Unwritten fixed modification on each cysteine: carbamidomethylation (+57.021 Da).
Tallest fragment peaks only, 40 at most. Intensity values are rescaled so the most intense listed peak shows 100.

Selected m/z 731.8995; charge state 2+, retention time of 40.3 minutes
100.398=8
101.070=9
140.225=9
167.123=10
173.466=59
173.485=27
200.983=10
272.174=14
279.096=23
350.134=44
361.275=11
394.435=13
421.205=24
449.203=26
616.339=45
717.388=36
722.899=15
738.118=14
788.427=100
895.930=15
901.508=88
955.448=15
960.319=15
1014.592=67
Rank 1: YDAVILATGSTVPR 99%
Molecular formula: C65H107N17O21 | Precursor error: +1.2 ppm | Cleavages seen: 8 of 13 | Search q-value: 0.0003 | Neutral mass: 1461.784 Da | Residues the ladder does not order: Y1-D2, G9-V12, P13-R14
Ions assigned:
y2	272.174
b2	279.096
b3	350.134
a4	421.205
b4	449.203
y6	616.339
y7	717.388
parent-H2O(2+)	722.899
y8	788.427
y9	901.508
y10	1014.592

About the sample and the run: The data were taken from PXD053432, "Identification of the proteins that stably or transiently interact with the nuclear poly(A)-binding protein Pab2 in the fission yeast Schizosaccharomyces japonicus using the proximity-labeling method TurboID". The material is from Schizosaccharomyces japonicus. Sample conditions: material: vegetative cells; genotype: Pab2-TurboID fusion; treatment: bait: Pab2-TurboID proximity labeling; extract: streptavidin enrichment of biotinylated proteins. Enzyme used for proteolysis: trypsin. Tandem mass spectra were obtained on Orbitrap Fusion by means of HCD fragmentation.